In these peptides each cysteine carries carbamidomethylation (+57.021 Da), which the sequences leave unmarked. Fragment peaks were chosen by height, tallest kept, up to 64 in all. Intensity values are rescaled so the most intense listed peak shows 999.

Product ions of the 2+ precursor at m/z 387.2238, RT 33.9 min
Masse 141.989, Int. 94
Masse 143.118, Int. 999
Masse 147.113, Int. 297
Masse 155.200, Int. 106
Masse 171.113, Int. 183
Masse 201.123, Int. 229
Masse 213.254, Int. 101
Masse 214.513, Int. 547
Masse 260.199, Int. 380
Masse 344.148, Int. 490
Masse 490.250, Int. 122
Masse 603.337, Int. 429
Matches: {"AVLDDIK": 0.99}
Modified residues: none; Elemental formula: C34H60N8O12; Calculated mass: 772.4331 Da; Explained intensity: 73%; Bond coverage: 4 of 6; Order taken from the database: A1-V2
Fragment ions: 143.12 = a(2), 344.15 = internal LDD, 603.34 = y(5), 260.20 = y(2), 147.11 = y(1), 171.11 = b(2), 490.25 = y(4)

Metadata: Species sampled: Mycobacterium tuberculosis. Recorded for this sample: material: cells; medium: Middlebrook 7H9 with OADC; extract: whole-cell lysate, in-gel trypsin digest. Digestion enzyme: trypsin. MS instrument: Q Exactive.